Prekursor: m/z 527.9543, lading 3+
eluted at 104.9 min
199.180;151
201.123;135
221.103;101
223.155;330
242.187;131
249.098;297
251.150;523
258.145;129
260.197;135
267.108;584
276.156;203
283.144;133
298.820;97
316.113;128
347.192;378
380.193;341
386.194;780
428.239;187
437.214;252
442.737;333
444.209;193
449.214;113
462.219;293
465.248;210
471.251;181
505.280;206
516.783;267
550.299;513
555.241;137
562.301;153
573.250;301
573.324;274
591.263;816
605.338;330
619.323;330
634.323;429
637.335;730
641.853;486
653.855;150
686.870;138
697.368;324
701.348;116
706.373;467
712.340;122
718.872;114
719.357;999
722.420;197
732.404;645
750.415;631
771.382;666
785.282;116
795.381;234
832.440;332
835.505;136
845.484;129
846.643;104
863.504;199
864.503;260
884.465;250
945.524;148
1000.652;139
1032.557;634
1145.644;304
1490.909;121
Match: GLEHLSLLKEDAEK, probability 0.99
Modifications: none; Elemental formula: C69H116N18O24; Theoretical neutral mass: 1580.8410 Da; Precursor mass error: +0.1 ppm; Bond coverage: 11 of 13; Protein match: Adenylylsulfate reductase, alpha subunit (apsA, Q8KE27); Residues: 563-576; Species: Chlorobaculum tepidum; Measured neutral mass: 1580.841 Da; Residues whose order the peaks leave open: G1-L2, E13-K14
Peak assignments: {"int(LS)": 201.123, "int(HL-CO)": 223.155, "int(LK)": 242.187, "int(EH-H2O)": 249.098, "int(HL)": 251.150, "y2-H2O": 258.145, "int(EH)": 267.108, "y2": 276.156, "int(EDA)": 316.113, "y3": 347.192, "int(LEH)": 380.193, "y11^3+": 428.239, "b4": 437.214, "y4-H2O": 444.209, "y4": 462.219, "y12^3+": 471.251, "y9^2+": 516.783, "b5": 550.299, "y5-H2O": 573.250, "y10^2+": 573.324, "y5": 591.263, "b6-H2O": 619.323, "b6": 637.335, "y11^2+": 641.853, "b12^2+": 653.855, "y12-H2O^2+": 697.368, "y6-H2O": 701.348, "y12^2+": 706.373, "y6": 719.357, "a7": 722.420, "b7-H2O": 732.404, "b7": 750.415, "y7": 832.440, "a8": 835.505, "b8-H2O": 845.484, "b8": 863.504, "y8": 945.524, "y9": 1032.557, "y10": 1145.644}

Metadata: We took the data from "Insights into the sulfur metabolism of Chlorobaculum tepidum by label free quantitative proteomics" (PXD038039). Sample source (organism): Chlorobaculum tepidum TLS. Protein digestion was performed with trypsin. Fragmented by HCD.